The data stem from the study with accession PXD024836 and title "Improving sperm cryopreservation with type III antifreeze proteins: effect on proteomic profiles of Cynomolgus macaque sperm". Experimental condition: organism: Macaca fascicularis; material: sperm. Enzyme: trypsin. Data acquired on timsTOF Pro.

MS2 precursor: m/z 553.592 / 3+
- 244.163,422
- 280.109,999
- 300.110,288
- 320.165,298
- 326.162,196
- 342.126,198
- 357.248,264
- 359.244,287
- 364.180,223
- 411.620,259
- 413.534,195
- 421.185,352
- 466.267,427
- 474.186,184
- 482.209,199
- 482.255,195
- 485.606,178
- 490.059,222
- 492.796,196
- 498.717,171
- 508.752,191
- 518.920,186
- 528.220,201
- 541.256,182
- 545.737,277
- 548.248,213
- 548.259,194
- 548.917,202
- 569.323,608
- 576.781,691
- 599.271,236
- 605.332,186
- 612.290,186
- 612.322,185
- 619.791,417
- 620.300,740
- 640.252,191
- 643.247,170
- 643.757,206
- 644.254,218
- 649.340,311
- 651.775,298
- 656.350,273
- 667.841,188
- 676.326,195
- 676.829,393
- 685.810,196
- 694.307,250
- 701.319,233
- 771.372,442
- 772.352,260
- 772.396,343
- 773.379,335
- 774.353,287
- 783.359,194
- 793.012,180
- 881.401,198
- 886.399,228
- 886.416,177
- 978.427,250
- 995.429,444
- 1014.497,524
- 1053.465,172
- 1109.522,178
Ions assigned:
244.163,y2
357.248,y3
569.323,y5
656.350,y6
771.372,y7
886.416,y8
1014.497,y9
619.791,y11++
413.534,y11+++
421.185,b3
773.379,b6
545.737,b9++
651.775,b11++
320.165,y6-NH3++
667.841,y12-NH3++
643.247,b11-NH3++
280.109,a2
Candidates:
1. C[Carbamidomethyl]FLSHKDDSPDLPK | 0.99
Modifications: carbamidomethylation on C1
Molecular formula: C72H111N19O24S
Theoretical neutral mass: 1657.7770 Da
Share of listed intensity explained: 35%
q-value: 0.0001
Measured neutral mass: 1657.754 Da
Termini: one end was not made by the enzyme